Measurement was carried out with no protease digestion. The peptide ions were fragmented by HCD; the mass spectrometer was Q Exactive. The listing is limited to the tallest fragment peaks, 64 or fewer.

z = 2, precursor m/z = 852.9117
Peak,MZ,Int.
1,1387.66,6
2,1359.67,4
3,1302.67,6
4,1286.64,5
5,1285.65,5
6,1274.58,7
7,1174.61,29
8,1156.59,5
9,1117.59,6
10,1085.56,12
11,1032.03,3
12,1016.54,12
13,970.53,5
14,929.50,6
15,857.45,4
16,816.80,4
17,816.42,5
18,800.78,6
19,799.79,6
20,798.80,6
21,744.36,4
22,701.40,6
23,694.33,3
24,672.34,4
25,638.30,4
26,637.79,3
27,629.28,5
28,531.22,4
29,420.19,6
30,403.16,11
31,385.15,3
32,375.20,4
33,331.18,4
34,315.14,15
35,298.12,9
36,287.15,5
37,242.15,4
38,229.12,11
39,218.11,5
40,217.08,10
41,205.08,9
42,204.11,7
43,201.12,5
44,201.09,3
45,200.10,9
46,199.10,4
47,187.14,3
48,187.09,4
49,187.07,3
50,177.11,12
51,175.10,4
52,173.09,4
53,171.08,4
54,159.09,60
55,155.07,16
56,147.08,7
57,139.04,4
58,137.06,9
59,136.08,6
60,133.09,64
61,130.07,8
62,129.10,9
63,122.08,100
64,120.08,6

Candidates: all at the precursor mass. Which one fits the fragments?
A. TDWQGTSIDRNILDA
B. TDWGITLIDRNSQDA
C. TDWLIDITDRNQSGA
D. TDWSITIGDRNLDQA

Choose A, TDWQGTSIDRNILDA.

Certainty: confident
Explained peaks: imm. W = 159.09, y2-18 = 187.07, y2 = 205.08, b2 = 217.08, b3-18 = 385.15, b3 = 403.16, b4 = 531.22, b11-17^2 = 629.28, b11^2 = 637.79, b11^2 M+1 = 638.30, b12^2 = 694.33, y6 = 701.40, y7 = 816.42, y8 = 929.50, y9 = 1016.54, y10 = 1117.59, y11-18 = 1156.59, y11 = 1174.61, b11 = 1274.58, y12-17 = 1285.65, y12 = 1302.67, a12 = 1359.67, b12 = 1387.66